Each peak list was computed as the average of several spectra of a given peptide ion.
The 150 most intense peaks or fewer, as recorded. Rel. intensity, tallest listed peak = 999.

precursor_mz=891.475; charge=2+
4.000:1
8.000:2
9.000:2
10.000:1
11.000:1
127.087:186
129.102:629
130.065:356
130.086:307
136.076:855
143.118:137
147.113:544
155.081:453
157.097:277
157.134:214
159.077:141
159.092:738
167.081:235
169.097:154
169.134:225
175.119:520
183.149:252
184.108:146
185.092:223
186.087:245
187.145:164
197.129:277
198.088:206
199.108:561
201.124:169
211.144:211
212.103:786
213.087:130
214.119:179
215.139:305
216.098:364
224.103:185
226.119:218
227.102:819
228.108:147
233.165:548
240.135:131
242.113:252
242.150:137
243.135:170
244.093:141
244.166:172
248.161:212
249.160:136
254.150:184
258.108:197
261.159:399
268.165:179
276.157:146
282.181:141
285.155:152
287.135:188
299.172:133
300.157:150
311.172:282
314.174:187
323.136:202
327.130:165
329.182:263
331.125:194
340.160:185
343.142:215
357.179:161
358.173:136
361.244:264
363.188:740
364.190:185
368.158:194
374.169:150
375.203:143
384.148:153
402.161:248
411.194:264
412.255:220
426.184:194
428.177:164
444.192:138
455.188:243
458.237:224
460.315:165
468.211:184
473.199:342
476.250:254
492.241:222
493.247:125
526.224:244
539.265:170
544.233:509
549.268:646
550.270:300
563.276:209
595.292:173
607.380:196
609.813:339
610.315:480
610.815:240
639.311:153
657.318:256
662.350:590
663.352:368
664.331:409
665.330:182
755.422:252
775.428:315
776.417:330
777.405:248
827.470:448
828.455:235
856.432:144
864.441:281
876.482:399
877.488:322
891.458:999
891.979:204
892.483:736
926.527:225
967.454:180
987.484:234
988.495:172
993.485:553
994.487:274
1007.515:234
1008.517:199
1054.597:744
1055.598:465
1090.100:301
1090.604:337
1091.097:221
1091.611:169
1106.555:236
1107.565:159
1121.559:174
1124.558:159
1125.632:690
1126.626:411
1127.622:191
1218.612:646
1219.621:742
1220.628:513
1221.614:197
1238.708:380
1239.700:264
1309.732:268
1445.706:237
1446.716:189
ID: DSAGAAALAGAVGYFVLTK
Posterior probability: 0.99
Alternative assignments: nothing close
Mods: none
Elemental formula: C81H128N20O25
Source protein: PTS system N-acetylglucosamine-specific EIICBA component (nagE, P09323)
Location: 67-85
Protein's organism: Escherichia coli
Order not fixed by the main ion series: D1-G4, G10-A11, G13-Y14
Interpreted peaks: 129.102 [y1-H2O+]; 130.086 [y1-NH3+]; 136.076 [imm. Y]; 147.113 [y1+]; 198.088 [internal SAG-H2O]; 214.119 [internal AAA]; 216.098 [internal SAG]; 242.150 [internal LAG]; 248.161 [y2+]; 285.155 [internal GAVG]; 287.135 [internal SAGA]; 299.172 [internal AGAV]; 331.125 [b4+]; 361.244 [y3+]; 368.158 [internal GYF]; 374.169 [a5+]; 384.148 [b5-H2O+]; 402.161 [b5+]; 455.188 [b6-H2O+]; 460.315 [y4+]; 473.199 [b6+]; 526.224 [b7-H2O+]; 544.233 [b7+]; 607.380 [y5+]; 639.311 [b8-H2O+]; 657.318 [b8+]; 827.470 [y7+]; 926.527 [y8+]; 1054.597 [y10+]; 1055.598 [y10+ isotope]; 1125.632 [y11+]; 1126.626 [y11+ isotope]; 1127.622 [y11+ 2nd isotope]; 1238.708 [y12+]; 1239.700 [y12+ isotope]; 1309.732 [y13+]

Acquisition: Origin (species): Escherichia coli. Frag. method: HCD.